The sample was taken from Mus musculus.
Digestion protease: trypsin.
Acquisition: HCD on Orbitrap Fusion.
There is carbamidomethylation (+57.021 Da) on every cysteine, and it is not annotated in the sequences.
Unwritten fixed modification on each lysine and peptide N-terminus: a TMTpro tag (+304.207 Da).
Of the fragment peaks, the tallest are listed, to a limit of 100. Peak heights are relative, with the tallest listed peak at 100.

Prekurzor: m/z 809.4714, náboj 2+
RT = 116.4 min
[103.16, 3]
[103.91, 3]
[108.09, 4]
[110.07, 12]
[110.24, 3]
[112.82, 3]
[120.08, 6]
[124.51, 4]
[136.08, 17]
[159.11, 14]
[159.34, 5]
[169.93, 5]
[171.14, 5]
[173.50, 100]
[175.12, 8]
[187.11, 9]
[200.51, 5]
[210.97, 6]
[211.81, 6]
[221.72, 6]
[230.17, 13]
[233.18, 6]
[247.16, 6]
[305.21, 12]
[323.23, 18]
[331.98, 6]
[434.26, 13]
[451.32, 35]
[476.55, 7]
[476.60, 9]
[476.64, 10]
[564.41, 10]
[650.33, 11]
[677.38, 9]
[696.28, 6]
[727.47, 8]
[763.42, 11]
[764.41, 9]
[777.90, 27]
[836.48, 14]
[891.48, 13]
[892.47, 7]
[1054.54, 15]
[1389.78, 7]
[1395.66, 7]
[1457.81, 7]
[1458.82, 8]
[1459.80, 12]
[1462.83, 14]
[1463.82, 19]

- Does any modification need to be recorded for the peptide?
  Nope.

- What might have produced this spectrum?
  * ESEIQYLK | 99%

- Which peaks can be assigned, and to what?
  Imm-Y at 136.08, tag ion at 305.21, b(1) at 434.26, y(1) at 451.32, y(2) at 564.41, b(3) at 650.33, y(3) at 727.47, b(4) at 763.42, b(5) at 891.48, b(6) at 1054.54

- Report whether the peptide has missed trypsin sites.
  It has none.

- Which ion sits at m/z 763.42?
  The identity of the m/z 763.42 peak is b(4): the first 4 residues (ESEI), charge 1+.